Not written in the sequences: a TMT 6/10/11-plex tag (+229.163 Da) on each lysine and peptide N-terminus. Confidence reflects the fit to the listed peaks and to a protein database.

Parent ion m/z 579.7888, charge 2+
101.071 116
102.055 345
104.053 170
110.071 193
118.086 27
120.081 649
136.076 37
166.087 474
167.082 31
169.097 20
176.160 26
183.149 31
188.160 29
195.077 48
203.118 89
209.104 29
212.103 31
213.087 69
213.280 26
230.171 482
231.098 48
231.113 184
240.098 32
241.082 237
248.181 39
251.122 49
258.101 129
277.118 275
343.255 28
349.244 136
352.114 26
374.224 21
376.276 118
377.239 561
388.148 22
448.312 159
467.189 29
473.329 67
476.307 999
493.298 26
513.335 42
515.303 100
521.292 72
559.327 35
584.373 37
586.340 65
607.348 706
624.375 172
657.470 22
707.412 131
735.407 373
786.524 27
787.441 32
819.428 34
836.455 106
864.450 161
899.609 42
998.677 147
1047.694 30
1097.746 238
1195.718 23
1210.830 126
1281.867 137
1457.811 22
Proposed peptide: FVMQEEF, 0.98
PTMs: only the fixed ones | Elemental formula: C51[13C]4H80N9[15N]O15S | Bond coverage: 6 of 6 | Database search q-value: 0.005 | Taxon: Homo sapiens | Cleavage: one end was not made by the enzyme | Order taken from the database: none
Fragment annotation:
101.071 116 imm(Q)
102.055 345 imm(E)
104.053 170 imm(M)
110.071 193 unassigned
118.086 27 unassigned
120.081 649 imm(F)
136.076 37 unassigned
166.087 474 y1
167.082 31 unassigned
169.097 20 unassigned
176.160 26 unassigned
183.149 31 unassigned
188.160 29 unassigned
195.077 48 unassigned
203.118 89 unassigned
209.104 29 unassigned
212.103 31 unassigned
213.087 69 unassigned
213.280 26 unassigned
230.171 482 cleaved tag
231.098 48 unassigned
231.113 184 unassigned
240.098 32 unassigned
241.082 237 unassigned
248.181 39 unassigned
251.122 49 unassigned
258.101 129 unassigned
277.118 275 y2-H2O
343.255 28 unassigned
349.244 136 a1
352.114 26 unassigned
374.224 21 unassigned
376.276 118 unassigned
377.239 561 b1
388.148 22 unassigned
448.312 159 a2
467.189 29 unassigned
473.329 67 unassigned
476.307 999 b2
493.298 26 unassigned
513.335 42 unassigned
515.303 100 unassigned
521.292 72 unassigned
559.327 35 unassigned
584.373 37 unassigned
586.340 65 unassigned
607.348 706 b3
624.375 172 unassigned
657.470 22 unassigned
707.412 131 a4
735.407 373 b4
786.524 27 unassigned
787.441 32 unassigned
819.428 34 unassigned
836.455 106 a5
864.450 161 b5
899.609 42 unassigned
998.677 147 unassigned
1047.694 30 unassigned
1097.746 238 unassigned
1195.718 23 unassigned
1210.830 126 unassigned
1281.867 137 unassigned
1457.811 22 unassigned

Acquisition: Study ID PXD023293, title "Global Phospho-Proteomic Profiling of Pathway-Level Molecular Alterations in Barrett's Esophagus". The analysed material came from Homo sapiens. Conditions of this sample: material: esophageal biopsy; multiplexed: Barrett's esophagus, paired adjacent normal and non-Barrett's control biopsies. Digestion enzyme: trypsin. Spectra were acquired on Q Exactive HF-X. Processing: isotope clusters collapsed and converted to charge 1; other peaks left as measured.